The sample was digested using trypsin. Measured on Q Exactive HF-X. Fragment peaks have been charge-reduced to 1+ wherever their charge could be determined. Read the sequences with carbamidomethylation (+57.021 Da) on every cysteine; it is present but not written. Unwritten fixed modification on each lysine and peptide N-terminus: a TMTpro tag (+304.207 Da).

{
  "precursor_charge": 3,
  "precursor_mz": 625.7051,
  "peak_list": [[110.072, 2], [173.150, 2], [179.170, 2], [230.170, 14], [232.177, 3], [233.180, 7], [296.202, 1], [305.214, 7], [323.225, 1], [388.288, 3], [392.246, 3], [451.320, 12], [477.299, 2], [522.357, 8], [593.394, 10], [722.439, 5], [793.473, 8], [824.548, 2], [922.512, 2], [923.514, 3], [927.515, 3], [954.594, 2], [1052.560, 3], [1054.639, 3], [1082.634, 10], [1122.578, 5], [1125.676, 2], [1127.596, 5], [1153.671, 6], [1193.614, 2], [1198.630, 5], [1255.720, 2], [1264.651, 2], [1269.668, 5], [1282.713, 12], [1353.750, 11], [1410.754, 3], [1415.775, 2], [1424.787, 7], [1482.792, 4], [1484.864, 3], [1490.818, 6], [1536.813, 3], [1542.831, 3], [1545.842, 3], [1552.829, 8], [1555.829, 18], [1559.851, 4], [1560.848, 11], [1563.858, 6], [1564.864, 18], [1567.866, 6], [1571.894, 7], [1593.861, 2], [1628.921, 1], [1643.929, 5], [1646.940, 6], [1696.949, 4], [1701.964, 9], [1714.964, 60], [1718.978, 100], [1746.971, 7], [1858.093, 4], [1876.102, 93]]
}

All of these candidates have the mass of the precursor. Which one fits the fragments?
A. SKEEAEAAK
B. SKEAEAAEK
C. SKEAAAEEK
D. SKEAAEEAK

Answer: A
In terms of matched b and y ions, the counts are 14 for A, 8 for B, 6 for C and 8 for D.

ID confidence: 99%
Identified fragments: {"305.21": "intact tag", "392.25": "b1", "451.32": "y1", "477.30": "b3²⁺", "522.36": "y2", "593.39": "y3", "722.44": "y4", "793.47": "y5", "824.55": "b2", "922.51": "y6", "1054.64": "a4", "1082.63": "b4", "1125.68": "a5", "1153.67": "b5", "1282.71": "b6", "1353.75": "b7", "1424.79": "b8"}